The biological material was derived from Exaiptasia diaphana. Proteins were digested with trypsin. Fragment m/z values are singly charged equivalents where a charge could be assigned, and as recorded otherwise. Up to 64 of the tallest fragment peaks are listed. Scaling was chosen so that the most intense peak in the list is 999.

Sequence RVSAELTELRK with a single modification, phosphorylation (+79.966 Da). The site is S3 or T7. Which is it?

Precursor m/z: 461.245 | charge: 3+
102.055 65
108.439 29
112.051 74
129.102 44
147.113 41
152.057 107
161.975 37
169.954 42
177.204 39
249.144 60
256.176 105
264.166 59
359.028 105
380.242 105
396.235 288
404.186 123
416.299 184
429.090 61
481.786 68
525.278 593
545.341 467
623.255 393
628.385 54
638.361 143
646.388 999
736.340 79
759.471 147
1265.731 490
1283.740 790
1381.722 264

With the modification on S3 there is a fit to b5 at 623.255, y5 at 646.388 and y6 at 759.471; with it on T7 there is not. The site is S3, and the peptide is written RVS[Phospho]AELTELRK.

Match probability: 0.99
Assigned peaks: y1 at 147.113, y3 at 416.299, y4 at 545.341, y5 at 646.388, y6 at 759.471, y6++ at 380.242, b2 at 256.176, b5 at 623.255, b6 at 736.340, y1-H2O at 129.102, y4-H2O++ at 264.166, y5-H2O at 628.385, b4-H3PO4 at 396.235, b5-H3PO4 at 525.278, b6-H3PO4 at 638.361, precursor at 1381.722, immonium E at 102.055